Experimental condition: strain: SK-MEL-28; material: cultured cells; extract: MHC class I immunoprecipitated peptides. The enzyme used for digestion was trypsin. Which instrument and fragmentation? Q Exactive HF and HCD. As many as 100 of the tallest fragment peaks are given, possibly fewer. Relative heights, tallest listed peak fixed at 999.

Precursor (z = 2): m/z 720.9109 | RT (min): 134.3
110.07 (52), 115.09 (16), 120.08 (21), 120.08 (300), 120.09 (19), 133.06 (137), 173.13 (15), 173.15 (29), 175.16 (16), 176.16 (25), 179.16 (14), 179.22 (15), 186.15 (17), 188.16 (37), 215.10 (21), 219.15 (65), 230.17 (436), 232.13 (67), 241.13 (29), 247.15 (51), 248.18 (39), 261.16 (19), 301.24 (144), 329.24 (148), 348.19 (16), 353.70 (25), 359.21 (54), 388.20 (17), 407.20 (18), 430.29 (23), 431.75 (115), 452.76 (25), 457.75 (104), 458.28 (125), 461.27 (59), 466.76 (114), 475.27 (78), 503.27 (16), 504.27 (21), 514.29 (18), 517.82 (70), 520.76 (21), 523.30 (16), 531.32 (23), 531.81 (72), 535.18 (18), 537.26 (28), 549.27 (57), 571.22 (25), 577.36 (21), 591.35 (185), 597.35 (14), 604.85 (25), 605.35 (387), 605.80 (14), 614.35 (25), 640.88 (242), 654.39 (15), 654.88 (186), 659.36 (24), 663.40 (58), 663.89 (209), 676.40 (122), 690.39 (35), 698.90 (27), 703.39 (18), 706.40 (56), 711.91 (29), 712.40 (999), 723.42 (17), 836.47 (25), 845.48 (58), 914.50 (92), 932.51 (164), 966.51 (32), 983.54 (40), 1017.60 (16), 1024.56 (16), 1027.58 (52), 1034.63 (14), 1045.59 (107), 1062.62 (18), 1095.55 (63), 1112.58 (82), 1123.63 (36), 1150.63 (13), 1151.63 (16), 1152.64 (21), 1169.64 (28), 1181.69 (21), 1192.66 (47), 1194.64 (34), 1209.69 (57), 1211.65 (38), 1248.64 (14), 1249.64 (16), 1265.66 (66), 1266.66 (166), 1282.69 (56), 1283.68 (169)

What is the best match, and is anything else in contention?
(tmt)-VEFTRSLFVN (prob. 0.99)

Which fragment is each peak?
y1+ +N 133.06
y2+ +V 232.13
y7+ 836.47
y8+ +F 983.54
y9+ +E 1112.58
b1+ +(tmt)-V 329.24
b2+ +E 458.28
b3+ +F 605.35
b4+ +T 706.40
b5++ +R 431.75
b6++ +S 475.27
b7+ +L 1062.62
b7++ 531.81
b8+ +F 1209.69
b9++ +V 654.88
y2-NH3+ 215.10
y8-NH3+ 966.51
y9-NH3+ 1095.55
b5-NH3+ 845.48
b6-NH3+ 932.51
b6-NH3++ 466.76
b7-NH3+ 1045.59
b7-NH3++ 523.30
b8-NH3+ 1192.66
a1+ 301.24
a2+ 430.29
a3+ 577.36
a7+ 1034.63
a8+ 1181.69
parent-H2O++ 711.91
parent-NH3++ 712.40
int FV-CO 219.15
int FV 247.15
int LF 261.16
int SLF 348.19
imm F 120.08
tag ion 230.17

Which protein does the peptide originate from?
Spectrin alpha chain, non-erythrocytic 1 (SPTAN1, Q13813), residues 2463 to 2472.